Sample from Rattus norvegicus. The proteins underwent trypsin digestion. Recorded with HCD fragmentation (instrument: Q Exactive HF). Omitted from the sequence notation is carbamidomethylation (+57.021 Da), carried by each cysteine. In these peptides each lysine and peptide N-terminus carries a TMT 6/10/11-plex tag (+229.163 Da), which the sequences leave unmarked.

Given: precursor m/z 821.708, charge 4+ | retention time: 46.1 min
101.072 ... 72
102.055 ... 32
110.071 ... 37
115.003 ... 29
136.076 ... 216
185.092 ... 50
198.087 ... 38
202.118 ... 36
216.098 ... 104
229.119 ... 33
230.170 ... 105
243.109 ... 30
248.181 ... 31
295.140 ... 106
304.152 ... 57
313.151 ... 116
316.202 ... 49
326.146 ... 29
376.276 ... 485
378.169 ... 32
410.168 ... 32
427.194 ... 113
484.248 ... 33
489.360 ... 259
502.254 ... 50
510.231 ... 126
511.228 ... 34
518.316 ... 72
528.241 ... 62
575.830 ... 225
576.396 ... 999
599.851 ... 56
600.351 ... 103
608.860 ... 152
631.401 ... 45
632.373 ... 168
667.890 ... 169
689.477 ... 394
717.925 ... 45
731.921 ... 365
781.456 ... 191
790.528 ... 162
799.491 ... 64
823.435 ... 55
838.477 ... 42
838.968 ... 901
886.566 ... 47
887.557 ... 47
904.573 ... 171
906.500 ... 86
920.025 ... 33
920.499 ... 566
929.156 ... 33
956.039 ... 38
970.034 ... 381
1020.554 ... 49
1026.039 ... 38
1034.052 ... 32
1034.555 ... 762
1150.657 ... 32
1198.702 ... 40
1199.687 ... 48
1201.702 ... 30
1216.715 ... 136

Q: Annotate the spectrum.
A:
376.276: y1
489.360: y2
576.396: y3
689.477: y4
790.528: y5
904.573: y6
1216.715: y9
608.860: y9++
518.316: b5++
1150.657: b6
575.830: b6++
632.373: b7++
667.890: b8++
731.921: b9++
781.456: b10++
838.968: b11++
920.499: b12++
970.034: b13++
1034.555: b14++
886.566: y6-H2O
1198.702: y9-H2O
1199.687: y9-NH3
599.851: y9-H2O++
600.351: y9-NH3++
1026.039: b14-NH3++
185.092: internal-PS
198.087: internal-SQ-H2O
216.098: internal-SQ
229.119: internal-DI
243.109: internal-QN
295.140: internal-PSQ-H2O
313.151: internal-PSQ
378.169: internal-VDY
427.194: internal-PSQN
528.241: internal-PSQNT
101.072: immonium Q
102.055: immonium E
136.076: immonium Y
230.170: whole tag

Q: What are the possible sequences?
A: GIYKDDIAQVDYVEPSQNTISLK [99%]

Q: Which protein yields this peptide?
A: Transcription elongation factor SPT5 (Supt5h, A0A8I5ZR84), residues 283 to 305.